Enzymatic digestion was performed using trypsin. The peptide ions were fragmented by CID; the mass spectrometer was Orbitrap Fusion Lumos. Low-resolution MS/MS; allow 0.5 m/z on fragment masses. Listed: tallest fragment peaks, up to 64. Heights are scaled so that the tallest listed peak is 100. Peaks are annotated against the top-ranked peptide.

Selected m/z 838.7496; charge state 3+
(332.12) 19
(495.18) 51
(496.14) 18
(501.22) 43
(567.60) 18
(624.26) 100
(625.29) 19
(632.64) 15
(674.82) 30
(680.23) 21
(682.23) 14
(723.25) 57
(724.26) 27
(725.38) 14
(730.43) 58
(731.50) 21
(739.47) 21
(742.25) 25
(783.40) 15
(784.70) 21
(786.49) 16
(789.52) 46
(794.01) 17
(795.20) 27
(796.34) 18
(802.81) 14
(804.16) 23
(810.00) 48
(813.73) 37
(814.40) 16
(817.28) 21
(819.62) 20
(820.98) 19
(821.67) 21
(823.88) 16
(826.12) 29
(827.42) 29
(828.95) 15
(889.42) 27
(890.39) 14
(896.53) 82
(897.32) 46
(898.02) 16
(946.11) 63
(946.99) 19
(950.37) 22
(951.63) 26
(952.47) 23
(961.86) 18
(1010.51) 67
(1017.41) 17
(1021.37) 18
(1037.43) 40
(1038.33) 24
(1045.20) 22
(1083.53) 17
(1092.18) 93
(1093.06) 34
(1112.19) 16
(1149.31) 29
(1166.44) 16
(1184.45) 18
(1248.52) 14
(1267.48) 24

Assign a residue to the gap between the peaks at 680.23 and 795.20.
The observed gap, 114.97, agrees with the residue mass of aspartate (D), 115.03.

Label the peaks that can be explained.
624.26 → y5+ or b11++
1092.18 → b19++
896.53 → b16++
1010.51 → b18++
946.11 → b17++
730.43 → b13-H2O++
723.25 → y6+
495.18 → y4+
1037.43 → y9+
674.82 → b12++
795.20 → b7+
724.26 → y6+ isotope
1267.48 → y11+
1038.33 → y9+ isotope
950.37 → y8+
739.47 → b13++
680.23 → b6+
332.12 → y3+
1021.37 → b9+
567.60 → b10++
496.14 → y4+ isotope
1184.45 → b21++
1166.44 → y10+

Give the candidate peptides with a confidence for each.
HNDTVLDPEIITESNIVEYNAK [99%]

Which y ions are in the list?
y3, y4, y6, y8, y9, y10 and y11.

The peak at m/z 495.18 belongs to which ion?
The peak at m/z 495.18 belongs to y4+, i.e. the last 4 residues (YNAK), charge 1+.